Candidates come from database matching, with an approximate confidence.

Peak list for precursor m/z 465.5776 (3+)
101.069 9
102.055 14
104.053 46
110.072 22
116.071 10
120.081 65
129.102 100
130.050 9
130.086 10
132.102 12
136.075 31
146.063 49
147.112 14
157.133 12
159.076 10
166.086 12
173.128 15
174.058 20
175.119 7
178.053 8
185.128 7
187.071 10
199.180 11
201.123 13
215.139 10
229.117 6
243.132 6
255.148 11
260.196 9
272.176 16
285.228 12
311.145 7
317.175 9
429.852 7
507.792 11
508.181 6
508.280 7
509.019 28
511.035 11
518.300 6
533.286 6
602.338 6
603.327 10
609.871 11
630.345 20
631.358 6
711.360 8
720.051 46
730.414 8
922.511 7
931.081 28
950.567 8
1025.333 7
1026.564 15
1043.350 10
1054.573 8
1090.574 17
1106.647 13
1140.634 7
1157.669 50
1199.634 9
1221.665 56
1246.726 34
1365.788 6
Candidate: [Acetyl]-MDAIKKKM[Oxidation]QML
ID confidence: weak
Could also be: [Acetyl]-MDAIKKKMQM[Oxidation]L (very weak)
Labelled peaks, taking the likeliest candidate:
101.069 9 Imm-Q
102.055 14 n/a
104.053 46 Imm-M
110.072 22 n/a
116.071 10 n/a
120.081 65 n/a
129.102 100 n/a
130.050 9 n/a
130.086 10 n/a
132.102 12 y1
136.075 31 n/a
146.063 49 a1
147.112 14 n/a
157.133 12 n/a
159.076 10 n/a
166.086 12 n/a
173.128 15 n/a
174.058 20 b1
175.119 7 n/a
178.053 8 n/a
185.128 7 n/a
187.071 10 n/a
199.180 11 n/a
201.123 13 n/a
215.139 10 n/a
229.117 6 n/a
243.132 6 n/a
255.148 11 n/a
260.196 9 n/a
272.176 16 n/a
285.228 12 n/a
311.145 7 n/a
317.175 9 n/a
429.852 7 n/a
507.792 11 n/a
508.181 6 n/a
508.280 7 n/a
509.019 28 n/a
511.035 11 n/a
518.300 6 y8^2
533.286 6 n/a
602.338 6 y10-H2O^2
603.327 10 n/a
609.871 11 n/a
630.345 20 n/a
631.358 6 n/a
711.360 8 n/a
720.051 46 n/a
730.414 8 n/a
922.511 7 y7
931.081 28 n/a
950.567 8 n/a
1025.333 7 n/a
1026.564 15 n/a
1043.350 10 n/a
1054.573 8 n/a
1090.574 17 n/a
1106.647 13 y9
1140.634 7 n/a
1157.669 50 y10-CH4SO
1199.634 9 n/a
1221.665 56 y10
1246.726 34 n/a
1365.788 6 n/a

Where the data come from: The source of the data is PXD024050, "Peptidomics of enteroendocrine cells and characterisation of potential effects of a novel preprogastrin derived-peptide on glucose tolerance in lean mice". Sample: Mus musculus. Protease digestion: not performed. These spectra were measured on Q Exactive.